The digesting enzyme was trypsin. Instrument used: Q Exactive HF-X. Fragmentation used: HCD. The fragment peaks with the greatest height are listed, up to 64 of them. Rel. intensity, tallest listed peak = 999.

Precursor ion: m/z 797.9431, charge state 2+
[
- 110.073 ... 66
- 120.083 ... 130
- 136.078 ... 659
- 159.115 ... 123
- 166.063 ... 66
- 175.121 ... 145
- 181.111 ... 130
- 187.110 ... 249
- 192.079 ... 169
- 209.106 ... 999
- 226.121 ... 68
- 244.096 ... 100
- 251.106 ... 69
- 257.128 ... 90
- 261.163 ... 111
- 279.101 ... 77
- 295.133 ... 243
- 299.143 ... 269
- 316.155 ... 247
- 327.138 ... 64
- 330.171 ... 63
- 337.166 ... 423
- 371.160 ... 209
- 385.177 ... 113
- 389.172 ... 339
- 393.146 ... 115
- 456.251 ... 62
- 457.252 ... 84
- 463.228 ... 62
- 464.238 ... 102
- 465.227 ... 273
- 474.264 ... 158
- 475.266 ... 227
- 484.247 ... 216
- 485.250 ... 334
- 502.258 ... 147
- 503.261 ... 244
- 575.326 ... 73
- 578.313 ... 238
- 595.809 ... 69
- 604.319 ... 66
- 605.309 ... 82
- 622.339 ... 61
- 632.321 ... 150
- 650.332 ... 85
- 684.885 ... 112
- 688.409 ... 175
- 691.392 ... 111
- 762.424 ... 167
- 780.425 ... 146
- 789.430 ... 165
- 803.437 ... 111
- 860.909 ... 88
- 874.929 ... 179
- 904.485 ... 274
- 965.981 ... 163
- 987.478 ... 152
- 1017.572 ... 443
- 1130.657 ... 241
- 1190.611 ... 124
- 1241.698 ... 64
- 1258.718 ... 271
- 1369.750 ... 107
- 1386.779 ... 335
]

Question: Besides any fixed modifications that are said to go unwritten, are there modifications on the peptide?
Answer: None to report.

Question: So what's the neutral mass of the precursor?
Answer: 1593.872 Da, obtained as 2 × (m/z − 1.00728).

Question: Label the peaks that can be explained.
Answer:
| m/z | ion |
|---|---|
| 110.07 | imm. H |
| 175.12 | y1 |
| 181.11 | a2 |
| 209.11 | b2 |
| 257.13 | QQ internal |
| 316.16 | DLS internal |
| 330.17 | LTD internal |
| 337.17 | b3 |
| 465.23 | b4 |
| 575.33 | y5 |
| 578.31 | b5 |
| 684.89 | y12-H2O(2+) |
| 688.41 | y6 |
| 691.39 | b6 |
| 762.42 | y13(2+) |
| 789.43 | precursor-NH3(2+) |
| 803.44 | y7 |
| 904.49 | y8 |
| 1017.57 | y9 |
| 1130.66 | y10 |
| 1241.70 | y11-NH3 |
| 1258.72 | y11 |
| 1369.75 | y12-NH3 |
| 1386.78 | y12 |

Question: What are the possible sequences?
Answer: AHQQILTDLSELAR (near certain)

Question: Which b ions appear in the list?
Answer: b2, b3, b4, b5 and b6.

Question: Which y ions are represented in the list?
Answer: y1, y5, y6, y7, y8, y9, y10, y11, y12 and y13.

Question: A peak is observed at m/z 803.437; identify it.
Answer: The peak at m/z 803.437 belongs to y7, i.e. the last 7 residues (DLSELAR), charge 1+.